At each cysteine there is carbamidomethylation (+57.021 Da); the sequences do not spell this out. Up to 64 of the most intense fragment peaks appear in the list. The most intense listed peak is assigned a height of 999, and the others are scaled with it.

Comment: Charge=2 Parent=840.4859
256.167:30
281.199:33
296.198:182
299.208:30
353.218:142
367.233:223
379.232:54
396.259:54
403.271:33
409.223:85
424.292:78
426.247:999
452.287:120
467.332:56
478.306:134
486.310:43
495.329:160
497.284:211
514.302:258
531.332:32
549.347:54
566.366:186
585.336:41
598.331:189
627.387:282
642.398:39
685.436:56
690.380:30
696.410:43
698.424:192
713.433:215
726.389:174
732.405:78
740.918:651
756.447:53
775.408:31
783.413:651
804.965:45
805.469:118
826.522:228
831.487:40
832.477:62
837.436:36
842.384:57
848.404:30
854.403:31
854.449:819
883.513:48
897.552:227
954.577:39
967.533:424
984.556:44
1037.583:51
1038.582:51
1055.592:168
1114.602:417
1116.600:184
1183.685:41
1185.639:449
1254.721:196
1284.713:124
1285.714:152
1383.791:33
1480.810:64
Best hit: AKPVVAFIAGQTAPPGR
Match probability: 99%
Modified residues: none | Calculated mass: 1678.9519 Da | Matched intensity: 81% | Observed mass: 1678.957 Da | Cleavage: one end was not made by the enzyme
Ions assigned: y4 at 426.247, y5 +A at 497.284, y6 +T at 598.331, y7 +Q at 726.389, y8 +G at 783.413, y9 +A at 854.449, y10 +I at 967.533, y11 +F at 1114.602, y12 +A at 1185.639, y13 +V at 1284.713, y15^2 +PV at 740.918, y16^2 +K at 804.965, b4 at 396.259, b5 +V at 495.329, b6 +A at 566.366, b7 +F at 713.433, b8 +I at 826.522, b9 +A at 897.552, b10 +G at 954.577, b12 +QT at 1183.685, b13 +A at 1254.721, y4-NH3 at 409.223, y15-NH3^2 at 732.405, b4-NH3 at 379.232, b5-NH3 at 478.306, b7-NH3 at 696.410, a5 at 467.332, a7 at 685.436, int. PVV at 296.198, int. PVVA at 367.233, int. KPVV at 424.292, int. PVVAF at 514.302, int. PVVAFI at 627.387, y13 13C at 1285.714

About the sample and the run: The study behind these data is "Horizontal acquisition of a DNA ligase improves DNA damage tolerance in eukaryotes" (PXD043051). Biological source: Adineta vaga. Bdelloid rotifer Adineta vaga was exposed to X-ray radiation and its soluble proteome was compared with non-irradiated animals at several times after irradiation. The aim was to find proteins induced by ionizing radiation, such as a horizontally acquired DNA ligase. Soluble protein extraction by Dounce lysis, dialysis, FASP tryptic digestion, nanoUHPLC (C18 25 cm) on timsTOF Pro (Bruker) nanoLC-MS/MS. The enzyme used for digestion was trypsin. What were the spectra measured on? timsTOF Pro.